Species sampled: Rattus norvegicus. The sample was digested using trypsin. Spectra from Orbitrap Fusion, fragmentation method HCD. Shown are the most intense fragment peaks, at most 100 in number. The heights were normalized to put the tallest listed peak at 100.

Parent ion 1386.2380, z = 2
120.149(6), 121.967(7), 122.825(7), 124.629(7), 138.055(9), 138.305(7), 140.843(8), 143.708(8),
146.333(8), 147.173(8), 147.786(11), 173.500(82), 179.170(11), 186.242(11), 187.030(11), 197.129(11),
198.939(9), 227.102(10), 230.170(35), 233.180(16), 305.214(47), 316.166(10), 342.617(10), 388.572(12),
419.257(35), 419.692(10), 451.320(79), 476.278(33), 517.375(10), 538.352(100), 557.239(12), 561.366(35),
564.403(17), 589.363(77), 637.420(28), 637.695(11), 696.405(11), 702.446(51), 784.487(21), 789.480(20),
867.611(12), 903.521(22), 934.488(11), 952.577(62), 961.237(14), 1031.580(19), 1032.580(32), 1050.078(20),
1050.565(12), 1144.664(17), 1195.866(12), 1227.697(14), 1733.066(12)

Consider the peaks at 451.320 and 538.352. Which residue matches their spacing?
The step is 87.032; serine (S) has residue mass 87.032 and matches it.

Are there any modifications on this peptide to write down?
Yes. What should be reported: a TMTpro tag on the N-terminus and a TMTpro tag on K20.

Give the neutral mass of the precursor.
The value is 2770.461 Da, the product of (m/z − 1.00728) and 2.

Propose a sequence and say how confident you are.
(tmtpro)-NGLLSNQLQSSEDEPAFVSK(tmtpro)
Confidence: very high
Next best: none close

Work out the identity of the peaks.
451.320 (y1) | 538.352 (y2) | 637.420 (y3) | 784.487 (y4) | 952.577 (y6) | 419.257 (b1) | 476.278 (b2) | 589.363 (b3) | 702.446 (b4) | 789.480 (b5) | 903.521 (b6) | 1031.580 (b7) | 1144.664 (b8) | 561.366 (a3) | 227.102 (internal-EP) | 316.166 (internal-PAF) | 305.214 (cleaved tag)

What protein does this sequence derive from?
A-type voltage-gated potassium channel KCND2 (Kcnd2, Q63881), residues 450 to 469.

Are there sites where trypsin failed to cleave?
Missed cleavages: none.

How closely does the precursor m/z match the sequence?
The mass error is -0.7 ppm, as the calculated m/z is 1386.2390.

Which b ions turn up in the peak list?
b1, b2, b3, b4, b5, b6, b7 and b8.